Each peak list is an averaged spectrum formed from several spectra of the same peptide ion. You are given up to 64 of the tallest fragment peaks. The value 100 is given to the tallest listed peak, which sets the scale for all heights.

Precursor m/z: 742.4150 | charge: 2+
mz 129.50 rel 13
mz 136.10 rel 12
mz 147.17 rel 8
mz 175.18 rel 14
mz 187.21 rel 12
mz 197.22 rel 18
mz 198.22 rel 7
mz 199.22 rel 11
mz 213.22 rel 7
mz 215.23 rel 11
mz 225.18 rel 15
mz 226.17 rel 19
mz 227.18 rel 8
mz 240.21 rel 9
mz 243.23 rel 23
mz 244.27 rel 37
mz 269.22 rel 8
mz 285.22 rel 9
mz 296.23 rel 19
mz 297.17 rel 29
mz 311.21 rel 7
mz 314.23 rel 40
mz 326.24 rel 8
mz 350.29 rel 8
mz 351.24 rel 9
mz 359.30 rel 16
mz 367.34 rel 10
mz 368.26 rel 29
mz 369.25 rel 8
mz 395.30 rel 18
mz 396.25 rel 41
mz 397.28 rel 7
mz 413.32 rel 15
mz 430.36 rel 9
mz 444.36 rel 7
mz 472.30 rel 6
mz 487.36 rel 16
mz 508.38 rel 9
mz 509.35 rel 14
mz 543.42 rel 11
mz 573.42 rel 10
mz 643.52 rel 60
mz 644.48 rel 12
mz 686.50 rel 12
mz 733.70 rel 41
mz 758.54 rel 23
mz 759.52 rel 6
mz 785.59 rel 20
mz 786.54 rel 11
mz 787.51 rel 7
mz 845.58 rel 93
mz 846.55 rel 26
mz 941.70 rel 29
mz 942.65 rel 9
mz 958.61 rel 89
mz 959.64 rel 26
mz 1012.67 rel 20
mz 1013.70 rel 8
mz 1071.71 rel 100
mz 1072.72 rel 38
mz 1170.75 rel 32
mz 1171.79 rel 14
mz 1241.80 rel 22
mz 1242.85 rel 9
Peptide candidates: {"QNAVLLSDGVGAALR": "99%"}
Cleavages seen: 11 of 14
Marked peaks:
mz 129.50 rel 13 label n/a
mz 136.10 rel 12 label n/a
mz 147.17 rel 8 label n/a
mz 175.18 rel 14 label y1
mz 187.21 rel 12 label n/a
mz 197.22 rel 18 label n/a
mz 198.22 rel 7 label n/a
mz 199.22 rel 11 label n/a
mz 213.22 rel 7 label n/a
mz 215.23 rel 11 label a2
mz 225.18 rel 15 label b2-H2O
mz 226.17 rel 19 label b2-NH3
mz 227.18 rel 8 label n/a
mz 240.21 rel 9 label n/a
mz 243.23 rel 23 label b2
mz 244.27 rel 37 label n/a
mz 269.22 rel 8 label n/a
mz 285.22 rel 9 label n/a
mz 296.23 rel 19 label b3-H2O
mz 297.17 rel 29 label b3-NH3
mz 311.21 rel 7 label n/a
mz 314.23 rel 40 label b3
mz 326.24 rel 8 label n/a
mz 350.29 rel 8 label n/a
mz 351.24 rel 9 label n/a
mz 359.30 rel 16 label y3
mz 367.34 rel 10 label n/a
mz 368.26 rel 29 label n/a
mz 369.25 rel 8 label n/a
mz 395.30 rel 18 label b4-H2O
mz 396.25 rel 41 label b4-NH3
mz 397.28 rel 7 label b4-NH3 isotope
mz 413.32 rel 15 label b4
mz 430.36 rel 9 label y4
mz 444.36 rel 7 label n/a
mz 472.30 rel 6 label n/a
mz 487.36 rel 16 label y5
mz 508.38 rel 9 label b5-H2O
mz 509.35 rel 14 label b5-NH3
mz 543.42 rel 11 label n/a
mz 573.42 rel 10 label n/a
mz 643.52 rel 60 label y7
mz 644.48 rel 12 label y7 isotope
mz 686.50 rel 12 label n/a
mz 733.70 rel 41 label prec-H2O++
mz 758.54 rel 23 label y8
mz 759.52 rel 6 label y8 isotope
mz 785.59 rel 20 label n/a
mz 786.54 rel 11 label n/a
mz 787.51 rel 7 label n/a
mz 845.58 rel 93 label y9
mz 846.55 rel 26 label y9 isotope
mz 941.70 rel 29 label n/a
mz 942.65 rel 9 label n/a
mz 958.61 rel 89 label y10
mz 959.64 rel 26 label y10 isotope
mz 1012.67 rel 20 label n/a
mz 1013.70 rel 8 label n/a
mz 1071.71 rel 100 label y11
mz 1072.72 rel 38 label y11 isotope
mz 1170.75 rel 32 label y12
mz 1171.79 rel 14 label y12 isotope
mz 1241.80 rel 22 label y13
mz 1242.85 rel 9 label y13 isotope

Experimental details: organism=Zea mays. Fragmentation was done with HCD. MS2 resolution: low (0.5 m/z tolerance).